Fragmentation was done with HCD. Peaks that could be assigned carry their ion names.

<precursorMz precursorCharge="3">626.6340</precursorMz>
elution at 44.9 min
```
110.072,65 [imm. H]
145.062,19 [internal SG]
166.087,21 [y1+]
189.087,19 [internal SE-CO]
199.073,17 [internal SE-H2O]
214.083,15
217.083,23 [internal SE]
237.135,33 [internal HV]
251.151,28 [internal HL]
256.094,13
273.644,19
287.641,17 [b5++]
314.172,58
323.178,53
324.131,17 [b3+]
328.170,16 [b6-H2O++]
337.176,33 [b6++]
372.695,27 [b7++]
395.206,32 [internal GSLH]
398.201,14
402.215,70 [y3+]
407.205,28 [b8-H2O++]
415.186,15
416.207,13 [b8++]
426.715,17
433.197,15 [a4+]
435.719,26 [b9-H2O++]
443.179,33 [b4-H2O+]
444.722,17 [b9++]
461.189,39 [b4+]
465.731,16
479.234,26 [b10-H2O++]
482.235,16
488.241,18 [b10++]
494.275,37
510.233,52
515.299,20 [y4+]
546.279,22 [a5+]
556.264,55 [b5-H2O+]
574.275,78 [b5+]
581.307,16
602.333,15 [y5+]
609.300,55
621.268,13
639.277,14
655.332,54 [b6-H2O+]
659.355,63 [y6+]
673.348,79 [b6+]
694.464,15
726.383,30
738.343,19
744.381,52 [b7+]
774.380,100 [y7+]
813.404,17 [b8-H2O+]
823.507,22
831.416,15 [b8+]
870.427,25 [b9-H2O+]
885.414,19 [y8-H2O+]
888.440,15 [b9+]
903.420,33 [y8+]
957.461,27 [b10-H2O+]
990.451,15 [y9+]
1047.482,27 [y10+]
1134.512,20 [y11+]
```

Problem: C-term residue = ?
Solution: Phenylalanine [F].

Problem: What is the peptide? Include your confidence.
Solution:
1. EGHHLVASGSEDGSLHVF	99%

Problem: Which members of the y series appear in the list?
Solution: y1, y3, y4, y5, y6, y7, y8, y9, y10 and y11.

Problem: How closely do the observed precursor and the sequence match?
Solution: theoretical_mz=626.6307; error=+5.2 ppm.